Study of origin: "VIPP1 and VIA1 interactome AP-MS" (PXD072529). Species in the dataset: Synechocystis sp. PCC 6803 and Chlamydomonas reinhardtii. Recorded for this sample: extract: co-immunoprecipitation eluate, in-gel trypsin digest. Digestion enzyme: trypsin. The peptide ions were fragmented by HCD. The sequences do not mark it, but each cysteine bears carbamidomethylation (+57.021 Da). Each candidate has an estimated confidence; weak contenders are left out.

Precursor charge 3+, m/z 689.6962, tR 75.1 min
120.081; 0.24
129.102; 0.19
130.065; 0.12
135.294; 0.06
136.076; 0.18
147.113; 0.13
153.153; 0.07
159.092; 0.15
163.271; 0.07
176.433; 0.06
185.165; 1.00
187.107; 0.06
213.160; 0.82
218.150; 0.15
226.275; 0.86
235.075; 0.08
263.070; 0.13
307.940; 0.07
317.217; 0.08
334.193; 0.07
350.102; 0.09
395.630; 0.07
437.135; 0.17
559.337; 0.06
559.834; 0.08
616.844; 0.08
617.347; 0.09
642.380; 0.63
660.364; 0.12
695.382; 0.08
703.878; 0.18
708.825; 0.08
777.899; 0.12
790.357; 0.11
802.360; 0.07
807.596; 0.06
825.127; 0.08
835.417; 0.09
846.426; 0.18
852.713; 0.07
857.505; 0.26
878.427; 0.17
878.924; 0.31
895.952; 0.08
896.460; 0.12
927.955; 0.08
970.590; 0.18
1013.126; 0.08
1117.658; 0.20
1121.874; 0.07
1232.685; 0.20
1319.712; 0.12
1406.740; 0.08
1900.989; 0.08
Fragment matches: 147.113 y1+ | 218.150 y2+ | 317.217 y3+ | 642.380 y6+ | 857.505 y8+ | 970.590 y9+ | 1117.658 y10+ | 559.337 y10++ | 1232.685 y11+ | 616.844 y11++ | 1319.712 y12+ | 660.364 y12++ | 1406.740 y13+ | 703.878 y13++ | 878.427 y16++ | 927.955 y17++ | 213.160 b2+ | 129.102 y1-H2O+ | 846.426 y16-CH4SO++ | 185.165 a2+ | 187.107 int VS | 235.075 int M[Oxidation]S | 263.070 int DM[Oxidation] | 350.102 int SDM[Oxidation] | 437.135 int SDM[Oxidation]S | 120.081 immonium F | 559.834 y10++ 13C | 617.347 y11++ 13C | 878.924 y16++ 13C
Proposed peptides: {"VLVSDM[Oxidation]SSN[Deamidated]FISKPIDVAK": "99%"}
Modifications: oxidation on M6 and deamidation on N9
Chemical formula: C91H151N21O31S
Explained intensity: 67%
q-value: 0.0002
Protein: Phosphoserine aminotransferase (CHLRE_07g331550v5, A8IH03)
Protein positions: 210-228